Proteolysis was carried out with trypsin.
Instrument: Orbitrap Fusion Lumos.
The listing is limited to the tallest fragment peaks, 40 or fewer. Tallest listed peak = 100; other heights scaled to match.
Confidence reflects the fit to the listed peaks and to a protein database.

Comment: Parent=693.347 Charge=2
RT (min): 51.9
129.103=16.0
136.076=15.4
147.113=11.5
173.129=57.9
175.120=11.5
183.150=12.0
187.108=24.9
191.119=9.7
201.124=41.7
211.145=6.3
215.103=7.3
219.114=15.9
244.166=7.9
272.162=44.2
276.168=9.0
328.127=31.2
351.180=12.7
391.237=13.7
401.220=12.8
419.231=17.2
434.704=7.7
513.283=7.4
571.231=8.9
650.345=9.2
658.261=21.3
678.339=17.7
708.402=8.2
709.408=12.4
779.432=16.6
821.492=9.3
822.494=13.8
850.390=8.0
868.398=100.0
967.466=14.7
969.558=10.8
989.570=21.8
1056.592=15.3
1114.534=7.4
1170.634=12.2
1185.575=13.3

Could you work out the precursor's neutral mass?
From (m/z − 1.00728) × 2 we get 1384.679 Da.

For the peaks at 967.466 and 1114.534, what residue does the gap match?
Peak-to-peak difference 147.068; matches phenylalanine (F), residue mass 147.068.

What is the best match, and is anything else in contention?
TVAFVPISGWHGD, 99%

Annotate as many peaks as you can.
* 173.13 = a2
* 183.15 = internal PI-CO
* 191.12 = internal AF-CO
* 201.12 = b2
* 211.15 = internal PI
* 219.11 = internal AF
* 244.17 = a3
* 272.16 = b3
* 328.13 = y3
* 391.24 = a4
* 401.22 = b4-H2O
* 419.23 = b4
* 434.70 = y8 2+
* 571.23 = y5
* 658.26 = y6
* 678.34 = internal PISGWH
* 850.39 = y8-H2O
* 868.40 = y8
* 967.47 = y9
* 1114.53 = y10
* 1185.58 = y11

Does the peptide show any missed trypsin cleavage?
No.

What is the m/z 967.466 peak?
That peak, m/z 967.466, is y9: the last 9 residues (VPISGWHGD), charge 1+.